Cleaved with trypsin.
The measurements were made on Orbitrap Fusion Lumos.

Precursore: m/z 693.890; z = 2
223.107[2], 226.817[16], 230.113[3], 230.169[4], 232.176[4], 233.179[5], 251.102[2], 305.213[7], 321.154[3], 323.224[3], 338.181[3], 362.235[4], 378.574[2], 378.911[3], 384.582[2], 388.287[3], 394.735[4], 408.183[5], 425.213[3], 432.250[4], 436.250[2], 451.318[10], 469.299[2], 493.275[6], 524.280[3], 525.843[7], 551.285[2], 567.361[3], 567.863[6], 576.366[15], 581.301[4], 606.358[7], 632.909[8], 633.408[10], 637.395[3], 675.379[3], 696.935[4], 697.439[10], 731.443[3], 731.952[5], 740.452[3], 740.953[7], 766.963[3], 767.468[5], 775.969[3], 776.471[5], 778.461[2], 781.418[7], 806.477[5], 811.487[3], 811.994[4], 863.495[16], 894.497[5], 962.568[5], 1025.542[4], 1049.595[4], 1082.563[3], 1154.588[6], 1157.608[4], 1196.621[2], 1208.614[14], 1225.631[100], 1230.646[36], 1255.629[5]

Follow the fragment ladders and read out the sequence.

The precursor's neutral mass is 1385.765 Da, given m/z 693.890 and charge 2+.

y series, read from the C-terminus, starting from water plus a proton (19.018):
y2 338.181: +319.163 = maybe R + Y; order not shown
y3 425.213: +87.032 = S
y4 524.280: +99.067 = V
y5 581.301: +57.021 = G
y7 781.418: +200.117 = maybe L/I + S, or T + V; order not shown
y8 894.497: +113.079 = L/I
y9 1025.542: +131.045 = M
Delta (MH+ - last y): 361.23 = G with the terminal +304.21

Beginning at a proton (1.007), read the b ions from the N-terminus:
b1 362.235: +361.228 = G with the terminal +304.21
b2 493.275: +131.040 = M
b3 606.358: +113.083 = L/I
b5 806.477: +200.119 = maybe L/I + S, or T + V; order not shown
b6 863.495: +57.018 = G
b7 962.568: +99.073 = V
b8 1049.595: +87.027 = S
Final b -> MH+ less water: 319.17 = maybe R + Y; order not shown

So far the sequence reads (tmtpro)-GML[gap 200.119]GVS[gap 319.163], with masses in place of the unread parts. I and L are not distinguished.

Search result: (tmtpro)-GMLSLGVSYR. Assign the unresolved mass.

SL weighs 200.116, for the gap of 200.119.
YR weighs 319.164, for the gap of 319.163.
Whole peptide: calculated 1385.766 Da, measured 1385.765.

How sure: very strong, 99%
Peak annotations:
ion	m/z
tag ion	305.213
y2-17	321.154
y2	338.181
b1	362.235
y3-17	408.183
y3	425.213
b2	493.275
y4	524.280
y5	581.301
b3	606.358
b4-18	675.379
y7	781.418
b5	806.477
b6	863.495
y8	894.497
b7	962.568
y9	1025.542
b8	1049.595